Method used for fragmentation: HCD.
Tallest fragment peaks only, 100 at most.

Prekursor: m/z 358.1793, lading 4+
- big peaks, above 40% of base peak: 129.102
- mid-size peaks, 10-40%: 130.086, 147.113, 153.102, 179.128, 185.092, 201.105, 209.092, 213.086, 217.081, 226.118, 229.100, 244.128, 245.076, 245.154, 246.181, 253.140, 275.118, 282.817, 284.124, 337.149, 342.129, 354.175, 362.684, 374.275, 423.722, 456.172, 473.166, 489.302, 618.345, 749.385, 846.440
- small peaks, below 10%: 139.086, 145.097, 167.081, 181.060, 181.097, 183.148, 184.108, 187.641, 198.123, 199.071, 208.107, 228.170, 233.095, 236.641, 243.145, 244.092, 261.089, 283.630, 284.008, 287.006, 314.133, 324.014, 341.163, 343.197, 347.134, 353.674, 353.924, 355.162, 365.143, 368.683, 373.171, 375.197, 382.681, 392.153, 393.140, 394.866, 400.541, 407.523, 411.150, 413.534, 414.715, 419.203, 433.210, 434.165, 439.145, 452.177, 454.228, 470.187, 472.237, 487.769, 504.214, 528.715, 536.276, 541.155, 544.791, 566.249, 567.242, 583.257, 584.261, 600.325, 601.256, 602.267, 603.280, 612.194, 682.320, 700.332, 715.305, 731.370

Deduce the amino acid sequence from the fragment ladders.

The neutral mass is 1428.688 Da for the 4+ precursor at m/z 358.1793.

y series read C-terminus first; origin at water plus a proton (19.018):
y1 147.113: +128.095 = K
y2 246.181: +99.068 = V
y3 374.275: +128.094 = K
y4 489.302: +115.027 = D
y5 618.345: +129.043 = E
y6 749.385: +131.040 = M
y7 846.440: +97.055 = P
Taking the last y ion from MH+ leaves 583.26 = an unresolved gap

b ions: N-terminus first, starting mass one proton (1.007):
b2 213.086: +212.079 = a gap that could be D + P
b3 342.129: +129.043 = E
b4 456.172: +114.043 = N
b5 584.261: +128.089 = K

What the steps support is [212.079 Da]ENKPMEDKVK; they leave the rest open.

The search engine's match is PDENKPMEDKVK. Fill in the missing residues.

212.079 Da is PD, whose residues add up to 212.080.
The peptide's calculated mass is 1428.692 Da.

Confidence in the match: 0.99
Peak identities: y1-H2O = 129.102; y1-NH3 = 130.086; y1 = 147.113; y3-NH3++ = 179.128; a2 = 185.092; y3++ = 187.641; int PM-CO = 201.105; b2 = 213.086; int DE-CO = 217.081; y2-H2O = 228.170; int PM = 229.100; int ME-CO = 233.095; y4-NH3++ = 236.641; int NK = 243.145; int EN = 244.092; int DK = 244.128; int DE = 245.076; y4++ = 245.154; y2 = 246.181; int ME = 261.089; y7+++ = 282.817; b5-H2O++ = 283.630; b5-NH3++ = 284.124; a3 = 314.133; b6++ = 341.163; b3 = 342.129; int DKV = 343.197; precursor-H2O++++ = 353.674; precursor-NH3++++ = 353.924; int EDK-H2O = 355.162; int EDK = 373.171; y3 = 374.275; y6++ = 375.197; y7-H2O++ = 414.715; y7++ = 423.722; b4-NH3 = 439.145; b4 = 456.172; int EDKV = 472.237; int PMED = 473.166; y8++ = 487.769; y4 = 489.302; int MEDK = 504.214; b9++ = 528.715; y9-NH3++ = 536.276; y9++ = 544.791; b5-NH3 = 567.242; b5 = 584.261; y5 = 618.345; int PMEDKV = 700.332; y6-H2O = 731.370; y6 = 749.385; y7 = 846.440